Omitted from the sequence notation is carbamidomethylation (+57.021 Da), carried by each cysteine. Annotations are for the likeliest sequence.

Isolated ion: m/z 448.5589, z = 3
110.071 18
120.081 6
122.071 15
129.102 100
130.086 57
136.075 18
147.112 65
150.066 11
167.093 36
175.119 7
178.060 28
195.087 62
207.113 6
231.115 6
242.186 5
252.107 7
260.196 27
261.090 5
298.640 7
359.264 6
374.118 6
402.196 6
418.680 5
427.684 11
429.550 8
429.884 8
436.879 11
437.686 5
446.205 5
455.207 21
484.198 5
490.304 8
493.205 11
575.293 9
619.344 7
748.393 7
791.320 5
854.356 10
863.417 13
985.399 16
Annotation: 110.071 = Imm-H, 129.102 = y1-H2O, 130.086 = y1-NH3, 147.112 = y1, 167.093 = a2, 195.087 = b2, 231.115 = internal-MV, 242.186 = y2-H2O, 252.107 = b3, 260.196 = y2, 261.090 = internal-EM, 298.640 = b6(2+), 359.264 = y3, 374.118 = internal-DEE, 402.196 = internal-GTKD, 418.680 = b8-H2O(2+), 427.684 = b8(2+), 429.550 = y11(3+), 429.884 = y11(3+) 13C, 484.198 = b9-H2O(2+), 490.304 = y4, 493.205 = b9(2+), 575.293 = y10(2+), 619.344 = y5, 748.393 = y6, 854.356 = b8, 863.417 = y7, 985.399 = b9
Ranking:
  GHGTKDEEMVLK, probability 99%
Mods: none | Chemical formula: C56H94N16O20S | Calculated monoisotopic mass: 1342.6551 Da | Intensity explained: 79% | Bonds covered: 10 of 11 | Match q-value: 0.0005 | Precursor neutral mass: 1342.655 Da | Order not shown by the fragments: T4-K5

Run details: Sample details: organism: human gut metagenome; material: feces (ex vivo cultured gut microbiota). The peptides come from proteins digested with trypsin. Instrument used: Orbitrap Exploris 480. Fragmentation used: HCD.